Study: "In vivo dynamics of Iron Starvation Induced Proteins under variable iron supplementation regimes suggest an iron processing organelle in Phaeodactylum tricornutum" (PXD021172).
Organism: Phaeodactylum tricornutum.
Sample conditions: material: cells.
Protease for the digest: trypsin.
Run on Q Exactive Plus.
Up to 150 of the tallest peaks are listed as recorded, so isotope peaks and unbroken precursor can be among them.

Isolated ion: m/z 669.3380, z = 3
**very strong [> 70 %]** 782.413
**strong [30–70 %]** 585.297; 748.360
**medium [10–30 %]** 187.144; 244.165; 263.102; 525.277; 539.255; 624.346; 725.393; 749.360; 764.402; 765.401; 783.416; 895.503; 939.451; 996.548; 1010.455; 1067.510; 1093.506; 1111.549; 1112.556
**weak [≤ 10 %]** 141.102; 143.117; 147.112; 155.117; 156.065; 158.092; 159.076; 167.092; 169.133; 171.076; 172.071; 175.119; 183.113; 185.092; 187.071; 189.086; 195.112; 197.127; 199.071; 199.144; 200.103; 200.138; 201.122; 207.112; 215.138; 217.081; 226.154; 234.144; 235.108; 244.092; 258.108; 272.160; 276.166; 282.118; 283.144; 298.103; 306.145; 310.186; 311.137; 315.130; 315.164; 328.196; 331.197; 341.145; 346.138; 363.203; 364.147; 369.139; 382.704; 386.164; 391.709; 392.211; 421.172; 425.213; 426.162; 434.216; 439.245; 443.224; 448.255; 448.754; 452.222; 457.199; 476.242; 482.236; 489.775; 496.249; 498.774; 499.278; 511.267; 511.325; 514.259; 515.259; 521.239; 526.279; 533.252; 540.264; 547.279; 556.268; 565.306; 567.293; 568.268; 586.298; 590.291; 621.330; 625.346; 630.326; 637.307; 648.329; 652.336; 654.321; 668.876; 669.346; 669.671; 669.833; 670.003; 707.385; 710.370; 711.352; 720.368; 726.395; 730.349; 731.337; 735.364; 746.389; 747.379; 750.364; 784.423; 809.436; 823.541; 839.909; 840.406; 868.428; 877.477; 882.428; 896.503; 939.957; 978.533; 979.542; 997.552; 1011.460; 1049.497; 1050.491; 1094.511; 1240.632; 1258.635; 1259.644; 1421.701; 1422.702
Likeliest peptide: KAQDAAYFDTLGTVH(+57.02)SPK, 0.90
Modifications: carbamidomethylation on H15 | Calculated mass: 2004.9905 Da | Precursor mass error: +0.8 ppm | Intensity explained: 76% | Order not fixed by the main ion series: F8-D9
Fragment annotation: y1 (147.112) | y2 (244.165) | y3 (331.197) | y4 (525.277) | y5 (624.346) | y6 (725.393) | y6++ (363.203) | y7 (782.413) | y7++ (391.709) | y8 (895.503) | y8++ (448.255) | y9 (996.548) | y9++ (498.774) | y11 (1258.635) | y12 (1421.701) | y12++ (711.352) | y15++ (839.909) | y17++ (939.451) | b2 (200.138) | b3 (328.196) | b4 (443.224) | b5 (514.259) | b6 (585.297) | b7 (748.360) | b9 (1010.455) | y2-H2O (226.154) | y6-H2O (707.385) | y7-H2O (764.402) | y7-H2O++ (382.704) | y8-H2O (877.477) | y8-H2O++ (439.245) | y9-H2O (978.533) | y9-H2O++ (489.775) | y10-H2O++ (547.279) | y11-H2O (1240.632) | b2-NH3 (183.113) | b3-H2O (310.186) | b4-H2O (425.213) | b5-H2O (496.249) | b6-H2O (567.293) | b6-NH3 (568.268) | b7-H2O (730.349) | b7-NH3 (731.337) | a7 (720.368) | GT internal (159.076) | SP internal (185.092) | DA internal (187.071) | TL-CO internal (187.144) | DT-CO internal (189.086) | TL-H2O internal (197.127) | DT-H2O internal (199.071) | AQ internal (200.103) | TV internal (201.122) | AY-CO internal (207.112) | TL internal (215.138) | DT internal (217.081) | AY internal (235.108) | QD internal (244.092) | DAA internal (258.108) | FD internal (263.102) | TLG internal (272.160) | H(+57.02)S internal (282.118) | YF-CO internal (283.144) | AAY internal (306.145) | YF internal (311.137) | AQD internal (315.130) | FDT-H2O internal (346.138) | FDT internal (364.147) | AQDA internal (386.164) | DAAY internal (421.172) | YFD internal (426.162) | GTVH(+57.02) internal (452.222) | TVH(+57.02)S internal (482.236) | y7++ 13C (392.211) | y8++ 13C (448.754) | y9++ 13C (499.278) | b5 13C (515.259) | y4 13C (526.279) | b6 13C (586.298) | y5 13C (625.346) | y6 13C (726.395) | b7 13C (749.360) | b7 13C2 (750.364) | y7-H2O 13C (765.401) | y7 13C (783.416) | y7 13C2 (784.423) | y15++ 13C (840.406) | y8 13C (896.503) | y17++ 13C (939.957) | y9-H2O 13C (979.542) | y9 13C (997.552) | b9 13C (1011.460) | y11 13C (1259.644) | y12 13C (1422.702)